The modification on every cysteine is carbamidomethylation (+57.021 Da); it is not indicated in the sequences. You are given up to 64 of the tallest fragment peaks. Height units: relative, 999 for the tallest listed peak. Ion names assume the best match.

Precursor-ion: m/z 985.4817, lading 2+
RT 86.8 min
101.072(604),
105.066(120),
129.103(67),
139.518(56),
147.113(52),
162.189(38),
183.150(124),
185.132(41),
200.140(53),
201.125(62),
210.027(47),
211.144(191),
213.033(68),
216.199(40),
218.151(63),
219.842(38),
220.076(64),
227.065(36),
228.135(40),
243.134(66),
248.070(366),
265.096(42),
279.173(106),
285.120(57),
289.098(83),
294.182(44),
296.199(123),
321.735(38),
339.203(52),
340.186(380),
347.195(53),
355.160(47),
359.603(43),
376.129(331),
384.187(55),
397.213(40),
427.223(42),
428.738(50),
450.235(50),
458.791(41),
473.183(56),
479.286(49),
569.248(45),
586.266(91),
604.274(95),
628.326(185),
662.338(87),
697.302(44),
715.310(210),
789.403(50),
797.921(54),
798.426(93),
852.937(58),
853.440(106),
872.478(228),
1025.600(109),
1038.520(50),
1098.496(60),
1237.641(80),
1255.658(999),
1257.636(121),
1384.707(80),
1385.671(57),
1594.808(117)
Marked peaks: y1 +K = 147.113 | y2 +A = 218.151 | y3 +E = 347.195 | y6 +SEV = 662.338 | y8 +PL = 872.478 | y12 = 1255.658 | y12(2+) = 628.326 | y13 +E = 1384.707 | y15(2+) +PL = 797.921 | b2 +SC = 248.070 | b3 +Q = 376.129 | b4 +P = 473.183 | b5 +L = 586.266 | b6 +E = 715.310 | b10 = 1098.496 | y1-H2O = 129.103 | y2-H2O = 200.140 | y2-NH3 = 201.125 | y12-H2O = 1237.641 | y15-NH3(2+) = 789.403 | y16-H2O(2+) = 852.937 | y16-NH3(2+) = 853.440 | b5-NH3 = 569.248 | b6-H2O = 697.302 | a2 = 220.076 | internal PL-CO = 183.150 | internal PL = 211.144 | internal LE = 243.134 | internal CQ = 289.098 | internal QPL = 339.203 | internal PLE = 340.186 | internal PGTQ = 384.187 | internal LEPG = 397.213 | internal PLSE = 427.223 | imm(Q) = 101.072 | y15(2+) M+1 = 798.426
Candidate: SCQPLEPGTQPLSEVEAK
Chance of being right: 0.99
Other contenders: none found
Modifications: only the fixed ones
Formula: C83H136N22O31S
Calculated monoisotopic mass: 1968.9463 Da
Precursor mass error: +1.3 ppm
Bond coverage: 10 of 17
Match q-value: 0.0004
Protein: 4a-hydroxytetrahydrobiopterin dehydratase (AXG93_2415s1570, A0A176VWP9)
Residues: 119-136
Organism: Marchantia polymorpha
Neutral mass: 1968.949 Da
Order not shown by the fragments: S1-C2, P7-Q10, P11-L12, S13-V15

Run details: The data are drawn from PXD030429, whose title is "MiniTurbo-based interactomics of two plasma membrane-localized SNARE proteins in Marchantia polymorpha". This one is from Marchantia polymorpha. Enzyme: trypsin. These are HCD spectra acquired on Q Exactive.